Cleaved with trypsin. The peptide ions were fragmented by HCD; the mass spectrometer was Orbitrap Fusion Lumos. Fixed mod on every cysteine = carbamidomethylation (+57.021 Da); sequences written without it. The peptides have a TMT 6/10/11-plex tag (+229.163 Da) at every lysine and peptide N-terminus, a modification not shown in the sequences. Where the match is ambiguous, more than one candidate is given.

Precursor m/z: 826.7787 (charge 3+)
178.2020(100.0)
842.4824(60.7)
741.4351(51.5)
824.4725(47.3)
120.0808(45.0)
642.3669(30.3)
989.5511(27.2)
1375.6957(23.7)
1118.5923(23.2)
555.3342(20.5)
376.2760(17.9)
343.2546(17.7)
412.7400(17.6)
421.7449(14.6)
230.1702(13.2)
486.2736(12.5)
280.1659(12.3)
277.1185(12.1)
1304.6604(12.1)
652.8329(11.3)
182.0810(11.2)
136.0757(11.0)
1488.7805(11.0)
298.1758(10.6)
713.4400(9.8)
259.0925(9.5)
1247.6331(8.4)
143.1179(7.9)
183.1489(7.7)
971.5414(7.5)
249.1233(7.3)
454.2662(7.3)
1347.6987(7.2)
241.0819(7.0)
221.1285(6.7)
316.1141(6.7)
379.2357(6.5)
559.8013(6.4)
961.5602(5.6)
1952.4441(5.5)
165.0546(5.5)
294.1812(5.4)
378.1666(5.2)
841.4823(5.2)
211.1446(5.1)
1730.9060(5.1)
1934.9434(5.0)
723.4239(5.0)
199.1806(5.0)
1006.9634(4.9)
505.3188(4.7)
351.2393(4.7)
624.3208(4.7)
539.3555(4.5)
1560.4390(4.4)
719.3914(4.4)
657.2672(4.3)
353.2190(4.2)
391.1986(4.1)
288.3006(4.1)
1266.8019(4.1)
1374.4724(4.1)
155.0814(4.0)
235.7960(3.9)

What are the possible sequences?
LPDSVTFEEGALIEPLSVGIY [99%]

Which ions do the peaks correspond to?
120.0808,Imm-F
136.0757,Imm-Y
182.0810,y1+
183.1489,int(PL-CO)
211.1446,int(PL)
221.1285,int(TF-CO)
230.1702,cleaved tag
241.0819,int(EE-H2O)
249.1233,int(TF)
259.0925,int(EE)
277.1185,int(FE)
280.1659,int(PLS-H2O)
298.1758,int(PLS)
316.1141,int(EEG)
343.2546,b1+
378.1666,int(TFE)
454.2662,int(PLSVG)
555.3342,b3+
642.3669,b4+
713.4400,a5+
723.4239,b5-H2O+
741.4351,b5+
824.4725,b6-H2O+
842.4824,b6+
961.5602,a7+
971.5414,b7-H2O+
989.5511,b7+
1118.5923,b8+
1247.6331,b9+
1304.6604,b10+
1347.6987,a11+
1375.6957,b11+
1488.7805,b12+
1730.9060,b14+

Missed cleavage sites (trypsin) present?
No, none.

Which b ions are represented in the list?
b1, b3, b4, b5, b6, b7, b8, b9, b10, b11, b12 and b14.